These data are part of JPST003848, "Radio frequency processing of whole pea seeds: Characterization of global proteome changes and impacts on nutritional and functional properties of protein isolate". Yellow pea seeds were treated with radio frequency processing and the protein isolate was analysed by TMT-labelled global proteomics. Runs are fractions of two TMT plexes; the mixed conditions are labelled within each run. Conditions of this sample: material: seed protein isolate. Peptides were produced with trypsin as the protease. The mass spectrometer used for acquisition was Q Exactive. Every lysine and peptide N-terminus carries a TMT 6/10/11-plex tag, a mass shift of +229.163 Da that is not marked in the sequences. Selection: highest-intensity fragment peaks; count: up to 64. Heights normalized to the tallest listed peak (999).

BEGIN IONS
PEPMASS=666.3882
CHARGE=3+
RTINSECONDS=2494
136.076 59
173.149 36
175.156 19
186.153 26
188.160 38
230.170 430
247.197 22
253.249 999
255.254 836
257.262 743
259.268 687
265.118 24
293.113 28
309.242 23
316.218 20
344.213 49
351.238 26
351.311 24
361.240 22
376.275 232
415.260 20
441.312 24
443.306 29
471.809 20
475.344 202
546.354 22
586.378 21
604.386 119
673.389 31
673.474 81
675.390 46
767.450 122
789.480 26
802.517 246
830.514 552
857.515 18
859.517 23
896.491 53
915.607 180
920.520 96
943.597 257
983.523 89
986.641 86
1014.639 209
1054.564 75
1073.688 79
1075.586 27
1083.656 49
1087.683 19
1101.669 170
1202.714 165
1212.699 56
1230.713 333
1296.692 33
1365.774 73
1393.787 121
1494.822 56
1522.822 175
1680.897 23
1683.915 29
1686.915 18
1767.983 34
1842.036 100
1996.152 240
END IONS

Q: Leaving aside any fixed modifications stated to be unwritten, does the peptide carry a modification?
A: No modification to report.

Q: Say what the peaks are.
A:
830.514 b3
230.170 whole tag
1230.713 b7
943.597 b4
802.517 a3
376.275 y1
1014.639 b5
475.344 y2
915.607 a4
1522.822 b9
1101.669 b6
1202.714 a7
767.450 y4
1393.787 b8
604.386 y3
983.523 y6
986.641 a5
673.474 a2
1054.564 y7
1365.774 a8
136.076 Y immonium
1212.699 b7-H2O
1494.822 a9
896.491 y5
344.213 b1
1083.656 b6-H2O
1296.692 y9
351.238 b2(2+)
586.378 y3-H2O
316.218 a1

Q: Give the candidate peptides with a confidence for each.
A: NKELASEYEVK (prob. 0.99)